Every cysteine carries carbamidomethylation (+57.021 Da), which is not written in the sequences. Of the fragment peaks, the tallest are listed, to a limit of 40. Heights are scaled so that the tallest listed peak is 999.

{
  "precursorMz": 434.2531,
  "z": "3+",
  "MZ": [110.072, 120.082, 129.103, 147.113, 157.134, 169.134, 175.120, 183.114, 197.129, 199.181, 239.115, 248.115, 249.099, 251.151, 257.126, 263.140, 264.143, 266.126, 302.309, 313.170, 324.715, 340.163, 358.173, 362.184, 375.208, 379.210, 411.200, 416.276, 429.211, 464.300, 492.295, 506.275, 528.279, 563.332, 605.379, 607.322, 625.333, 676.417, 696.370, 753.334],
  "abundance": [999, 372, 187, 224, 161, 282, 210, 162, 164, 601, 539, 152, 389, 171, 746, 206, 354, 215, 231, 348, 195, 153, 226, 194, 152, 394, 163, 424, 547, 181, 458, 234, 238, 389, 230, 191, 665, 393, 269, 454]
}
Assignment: LLQHLAPVATHT
Conf.: 99%
Modifications: none
Formula: C59H97N17O16
Theoretical neutral mass: 1299.7299 Da
Matched intensity: 65%
Bond coverage: 7 of 11
Species: Bos taurus
Observed mass: 1299.737 Da
Stretches of unproven order: L1-H4, H11-T12
Annotation: {"110.07": "Imm-H", "257.13": "y2", "625.33": "y6", "199.18": "a2", "429.21": "y4", "239.12": "y2-H2O", "492.30": "b4", "379.21": "int(LQH)", "676.42": "b6", "313.17": "y6++", "169.13": "int(PV-CO)", "696.37": "y7", "528.28": "y5", "506.28": "int(PVATH)", "605.38": "b5", "358.17": "y3", "266.13": "int(QH)", "607.32": "y6-H2O", "464.30": "a4", "251.15": "int(HL)", "197.13": "int(PV)", "411.20": "y4-H2O", "340.16": "y3-H2O"}

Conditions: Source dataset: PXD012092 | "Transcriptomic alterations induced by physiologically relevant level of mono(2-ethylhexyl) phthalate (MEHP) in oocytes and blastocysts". Species of origin: Bos taurus. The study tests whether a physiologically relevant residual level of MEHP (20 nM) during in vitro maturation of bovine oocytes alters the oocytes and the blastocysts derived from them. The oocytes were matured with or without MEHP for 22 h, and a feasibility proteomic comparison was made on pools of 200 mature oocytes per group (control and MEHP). Experimental condition: material: in vitro matured oocytes (pool of 200). Enzyme: trypsin. The mass spectrometer used for acquisition was Q Exactive.